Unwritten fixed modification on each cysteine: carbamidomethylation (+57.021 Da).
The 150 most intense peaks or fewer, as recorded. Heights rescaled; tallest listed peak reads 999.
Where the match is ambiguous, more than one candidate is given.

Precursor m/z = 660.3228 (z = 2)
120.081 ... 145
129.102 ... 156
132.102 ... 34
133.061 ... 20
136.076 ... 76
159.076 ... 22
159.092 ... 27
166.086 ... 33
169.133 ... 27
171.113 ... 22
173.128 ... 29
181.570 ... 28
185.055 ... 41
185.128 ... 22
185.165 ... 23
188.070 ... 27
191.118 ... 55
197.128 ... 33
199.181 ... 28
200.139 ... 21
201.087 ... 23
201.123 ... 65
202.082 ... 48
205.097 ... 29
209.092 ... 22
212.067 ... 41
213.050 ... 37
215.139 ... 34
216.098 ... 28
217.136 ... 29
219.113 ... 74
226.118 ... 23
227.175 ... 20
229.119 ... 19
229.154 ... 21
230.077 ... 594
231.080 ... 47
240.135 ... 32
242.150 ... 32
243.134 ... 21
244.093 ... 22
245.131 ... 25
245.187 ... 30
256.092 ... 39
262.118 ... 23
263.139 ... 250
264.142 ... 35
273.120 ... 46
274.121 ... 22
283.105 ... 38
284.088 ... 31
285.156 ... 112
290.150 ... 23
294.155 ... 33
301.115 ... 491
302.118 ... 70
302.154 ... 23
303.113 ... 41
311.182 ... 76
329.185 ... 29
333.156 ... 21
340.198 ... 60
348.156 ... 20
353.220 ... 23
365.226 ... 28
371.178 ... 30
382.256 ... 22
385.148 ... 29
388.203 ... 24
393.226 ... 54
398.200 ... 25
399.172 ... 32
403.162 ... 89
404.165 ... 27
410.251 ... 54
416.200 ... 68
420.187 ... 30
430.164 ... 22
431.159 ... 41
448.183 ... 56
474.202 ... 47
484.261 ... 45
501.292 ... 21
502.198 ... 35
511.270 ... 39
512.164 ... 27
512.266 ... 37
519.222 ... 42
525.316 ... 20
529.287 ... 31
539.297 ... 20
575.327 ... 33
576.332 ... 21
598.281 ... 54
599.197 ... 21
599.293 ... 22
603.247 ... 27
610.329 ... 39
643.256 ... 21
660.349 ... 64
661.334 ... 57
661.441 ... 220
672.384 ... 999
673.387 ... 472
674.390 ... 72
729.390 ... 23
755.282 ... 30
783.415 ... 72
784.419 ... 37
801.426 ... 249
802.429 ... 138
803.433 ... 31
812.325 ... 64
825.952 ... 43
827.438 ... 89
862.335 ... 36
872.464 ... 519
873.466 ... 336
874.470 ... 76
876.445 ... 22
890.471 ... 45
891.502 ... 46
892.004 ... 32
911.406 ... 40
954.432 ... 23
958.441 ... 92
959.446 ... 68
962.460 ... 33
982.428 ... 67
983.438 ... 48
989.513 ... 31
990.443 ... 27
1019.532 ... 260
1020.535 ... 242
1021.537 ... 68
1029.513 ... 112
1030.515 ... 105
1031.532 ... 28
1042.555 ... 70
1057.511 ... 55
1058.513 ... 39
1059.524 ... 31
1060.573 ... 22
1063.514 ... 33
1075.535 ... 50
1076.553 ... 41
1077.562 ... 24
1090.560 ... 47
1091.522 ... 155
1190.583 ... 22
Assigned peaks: 166.086 (y1); 263.139 (y2); 575.327 (y5); 672.384 (y6); 801.426 (y7); 872.464 (y8); 1019.532 (y9); 1090.560 (y10); 230.077 (b2); 301.115 (b3); 448.183 (b4); 519.222 (b5); 958.441 (b9); 1057.511 (b10); 245.131 (y2-H2O); 783.415 (y7-H2O); 212.067 (b2-H2O); 213.050 (b2-NH3); 283.105 (b3-H2O); 284.088 (b3-NH3); 431.159 (b4-NH3); 502.198 (b5-NH3); 202.082 (a2); 273.120 (a3); 420.187 (a4); 1029.513 (a10); 169.133 (int. VP-CO); 191.118 (int. AF-CO); 197.128 (int. VP); 201.087 (int. AE); 219.113 (int. AF); 290.150 (int. AFA); 311.182 (int. PGR); 333.156 (int. NAF); 348.156 (int. FAE); 410.251 (int. PGRV); 120.081 (imm. F); 231.080 (b2 iso1); 264.142 (y2 iso1); 302.118 (b3 iso1); 576.332 (y5 iso1); 673.387 (y6 iso1); 674.390 (y6 iso2); 784.419 (y7-H2O iso1); 802.429 (y7 iso1); 803.433 (y7 iso2); 873.466 (y8 iso1); 874.470 (y8 iso2); 959.446 (b9 iso1); 1020.535 (y9 iso1); 1021.537 (y9 iso2); 1030.515 (a10 iso1); 1058.513 (b10 iso1); 1059.524 (b10 iso2)
Candidate: DNAFAEPGRVPF - 99%
Mods: none; Elemental formula: C60H86N16O18; Theoretical neutral mass: 1318.6306 Da; Precursor error: +0.3 ppm; Bond coverage: 9 of 11; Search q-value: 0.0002

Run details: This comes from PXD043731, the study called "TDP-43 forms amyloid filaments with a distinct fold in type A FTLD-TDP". The sample was obtained from Homo sapiens. Digested with chymotrypsin. Fragment spectra were generated by HCD and measured on Orbitrap Eclipse.